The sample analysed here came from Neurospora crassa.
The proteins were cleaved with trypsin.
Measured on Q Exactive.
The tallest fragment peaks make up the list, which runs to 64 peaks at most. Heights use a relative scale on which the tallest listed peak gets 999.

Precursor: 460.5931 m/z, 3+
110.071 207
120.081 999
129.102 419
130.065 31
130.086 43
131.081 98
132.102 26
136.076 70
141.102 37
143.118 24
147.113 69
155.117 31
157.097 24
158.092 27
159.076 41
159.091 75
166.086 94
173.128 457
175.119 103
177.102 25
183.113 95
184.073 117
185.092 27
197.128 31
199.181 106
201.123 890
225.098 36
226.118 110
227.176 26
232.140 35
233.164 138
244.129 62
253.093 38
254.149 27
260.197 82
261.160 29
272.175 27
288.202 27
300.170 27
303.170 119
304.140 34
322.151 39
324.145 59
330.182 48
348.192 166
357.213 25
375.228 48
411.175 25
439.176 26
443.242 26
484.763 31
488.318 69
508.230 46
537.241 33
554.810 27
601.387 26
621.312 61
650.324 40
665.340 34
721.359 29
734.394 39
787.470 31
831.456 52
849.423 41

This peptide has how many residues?
It has 12 residues.

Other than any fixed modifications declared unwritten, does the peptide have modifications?
Nope.

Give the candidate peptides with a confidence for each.
LSAPSHWLLDKL 99%

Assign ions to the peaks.
imm H 110.071, y1 132.102, imm W 159.091, a2 173.128, b2-H2O 183.113, b2 201.123, b3-H2O 254.149, y2 260.197, int PSH-H2O 304.140, int PSH 322.151, y3-H2O 357.213, y3 375.228, int SHW 411.175, int PSHW 508.230, y9^2 554.810, y5 601.387, int PSHWL 621.312, int PSHWLL 734.394, y6 787.470